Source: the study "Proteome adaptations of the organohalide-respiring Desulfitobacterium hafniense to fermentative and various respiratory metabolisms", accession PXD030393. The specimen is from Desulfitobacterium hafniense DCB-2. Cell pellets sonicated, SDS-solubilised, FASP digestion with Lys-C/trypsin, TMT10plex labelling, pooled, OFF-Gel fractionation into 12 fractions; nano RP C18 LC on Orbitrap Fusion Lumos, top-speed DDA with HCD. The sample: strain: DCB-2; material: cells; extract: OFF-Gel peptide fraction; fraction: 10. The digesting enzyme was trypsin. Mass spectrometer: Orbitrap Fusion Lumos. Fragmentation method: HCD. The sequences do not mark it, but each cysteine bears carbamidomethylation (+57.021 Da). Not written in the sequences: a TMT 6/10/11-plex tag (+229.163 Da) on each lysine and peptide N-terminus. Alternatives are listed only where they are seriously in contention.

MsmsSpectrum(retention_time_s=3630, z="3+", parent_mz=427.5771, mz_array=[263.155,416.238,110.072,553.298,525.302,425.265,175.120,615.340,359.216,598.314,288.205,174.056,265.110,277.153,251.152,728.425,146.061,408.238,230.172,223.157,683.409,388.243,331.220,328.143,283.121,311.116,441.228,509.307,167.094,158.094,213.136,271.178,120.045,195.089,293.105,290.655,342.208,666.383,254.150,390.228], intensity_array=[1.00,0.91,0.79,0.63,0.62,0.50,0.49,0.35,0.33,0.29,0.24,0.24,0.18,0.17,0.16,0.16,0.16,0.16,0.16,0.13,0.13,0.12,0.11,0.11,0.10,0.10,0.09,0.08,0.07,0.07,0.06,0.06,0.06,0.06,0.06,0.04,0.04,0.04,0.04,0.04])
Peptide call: EGHLW(kyn)HLR (0.90)
Modified residues: oxidation to kynurenine on W5
Backbone bonds with an ion: 7 of 7
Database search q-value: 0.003
Species: Desulfitobacterium hafniense
Neutral mass: 1279.709 Da
Stretches of unproven order: none
Identified fragments:
  416.238 b(2)
  110.072 imm. H
  553.298 b(3)
  525.302 a(3)
  425.265 y(3)
  175.120 y(1)
  615.340 y(4)
  359.216 b(1)
  598.314 y(4)-NH3
  288.205 y(2)
  277.153 b(3)++
  251.152 int HL
  728.425 y(5)
  408.238 y(3)-NH3
  230.172 intact tag
  223.157 int HL-CO
  388.243 a(2)
  331.220 a(1)
  328.143 int W(kyn)H
  441.228 int HLW(kyn)
  167.094 int GH-CO
  158.094 y(1)-NH3
  213.136 y(3)++
  271.178 y(2)-NH3
  195.089 int GH
  666.383 b(4)